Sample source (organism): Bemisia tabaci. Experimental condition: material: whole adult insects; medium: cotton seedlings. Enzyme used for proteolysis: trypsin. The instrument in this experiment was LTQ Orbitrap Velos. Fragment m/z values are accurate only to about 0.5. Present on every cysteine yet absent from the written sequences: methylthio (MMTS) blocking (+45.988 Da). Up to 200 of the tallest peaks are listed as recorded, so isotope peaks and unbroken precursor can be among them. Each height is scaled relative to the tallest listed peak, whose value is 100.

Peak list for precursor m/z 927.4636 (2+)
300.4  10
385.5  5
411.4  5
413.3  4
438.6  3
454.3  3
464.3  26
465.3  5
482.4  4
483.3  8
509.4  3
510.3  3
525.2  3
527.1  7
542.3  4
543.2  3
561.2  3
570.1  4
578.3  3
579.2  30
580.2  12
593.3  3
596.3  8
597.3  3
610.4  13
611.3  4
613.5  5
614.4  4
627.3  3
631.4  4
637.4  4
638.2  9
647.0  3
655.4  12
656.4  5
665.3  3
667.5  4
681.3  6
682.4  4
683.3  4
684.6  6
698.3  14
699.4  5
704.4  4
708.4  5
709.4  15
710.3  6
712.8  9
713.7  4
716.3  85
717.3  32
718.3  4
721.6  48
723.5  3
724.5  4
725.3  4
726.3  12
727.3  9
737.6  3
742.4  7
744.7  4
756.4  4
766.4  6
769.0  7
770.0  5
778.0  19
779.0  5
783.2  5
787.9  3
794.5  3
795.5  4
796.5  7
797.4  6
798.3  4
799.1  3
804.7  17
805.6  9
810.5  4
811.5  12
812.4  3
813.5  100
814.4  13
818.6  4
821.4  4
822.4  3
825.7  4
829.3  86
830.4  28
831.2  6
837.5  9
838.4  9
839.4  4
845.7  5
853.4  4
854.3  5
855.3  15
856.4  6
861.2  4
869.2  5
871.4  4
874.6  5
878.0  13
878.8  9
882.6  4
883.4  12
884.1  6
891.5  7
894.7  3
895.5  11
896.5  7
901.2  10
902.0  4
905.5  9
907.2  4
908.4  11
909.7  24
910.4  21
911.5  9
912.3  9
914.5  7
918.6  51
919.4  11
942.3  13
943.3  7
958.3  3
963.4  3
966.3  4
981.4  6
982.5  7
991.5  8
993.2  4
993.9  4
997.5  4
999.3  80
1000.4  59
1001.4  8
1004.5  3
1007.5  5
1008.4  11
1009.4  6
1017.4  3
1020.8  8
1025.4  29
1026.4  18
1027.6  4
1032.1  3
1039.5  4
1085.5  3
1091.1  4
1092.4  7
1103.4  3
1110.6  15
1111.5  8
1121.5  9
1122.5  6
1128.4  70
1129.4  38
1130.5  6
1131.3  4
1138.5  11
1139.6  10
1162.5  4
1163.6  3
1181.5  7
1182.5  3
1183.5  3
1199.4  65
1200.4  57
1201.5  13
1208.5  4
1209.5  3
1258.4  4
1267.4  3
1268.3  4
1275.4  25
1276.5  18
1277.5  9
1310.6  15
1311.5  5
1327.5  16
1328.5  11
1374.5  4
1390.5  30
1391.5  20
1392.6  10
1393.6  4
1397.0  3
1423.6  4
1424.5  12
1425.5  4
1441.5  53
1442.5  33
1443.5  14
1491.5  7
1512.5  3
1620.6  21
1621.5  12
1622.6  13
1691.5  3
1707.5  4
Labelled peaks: 464.3 (y4) | 579.2 (y5 +D) | 716.3 (y6 +H) | 829.3 (y7 +I) | 942.3 (y8 +I) | 999.3 (y9 +G) | 1128.4 (y10 +E) | 1199.4 (y11 +A) | 1327.5 (y12 +Q) | 1441.5 (y13 +N) | 721.6 (y13^2+) | 778.0 (y14^2+ +I) | 813.5 (y15^2+ +A) | 878.0 (y16^2+ +E) | 527.1 (b5) | 726.3 (b7 +QA) | 855.3 (b8 +E) | 1025.4 (b10 +GI) | 1138.5 (b11 +I) | 1275.4 (b12 +H) | 1390.5 (b13 +D) | 1491.5 (b14 +T) | 1620.6 (b15 +E) | 981.4 (y9-H2O) | 1181.5 (y11-H2O) | 1310.6 (y12-NH3) | 1423.6 (y13-H2O) | 1424.5 (y13-NH3) | 638.2 (b6-NH3) | 709.4 (b7-NH3) | 1008.4 (b10-NH3) | 1121.5 (b11-NH3) | 698.3 (a7) | 655.4 (b6 or y12-H2O^2+) | 918.6 (precursor-H2O^2+) | 465.3 (y4 iso1) | 580.2 (y5 iso1) | 710.3 (b7-NH3 iso1) | 717.3 (y6 iso1) | 830.4 (y7 iso1) | 856.4 (b8 iso1) | 943.3 (y8 iso1) | 1000.4 (y9 iso1) | 1009.4 (b10-NH3 iso1) | 1026.4 (b10 iso1) | 1122.5 (b11-NH3 iso1) | 1129.4 (y10 iso1) | 1139.6 (b11 iso1) | 1200.4 (y11 iso1) | 1276.5 (b12 iso1) | 1311.5 (y12-NH3 iso1) | 1328.5 (y12 iso1) | 1391.5 (b13 iso1) | 1425.5 (y13-NH3 iso1) | 1442.5 (y13 iso1) | 1621.5 (b15 iso1)
Interpretation: VEAINQAEGIIHDTESK, 99%
PTMs: none | Formula: C78H128N22O30 | Error: -2.2 ppm | Share of listed intensity explained: 63% | Bond coverage: 15 of 16 | Measured neutral mass: 1852.913 Da | Order taken from the database: S16-K17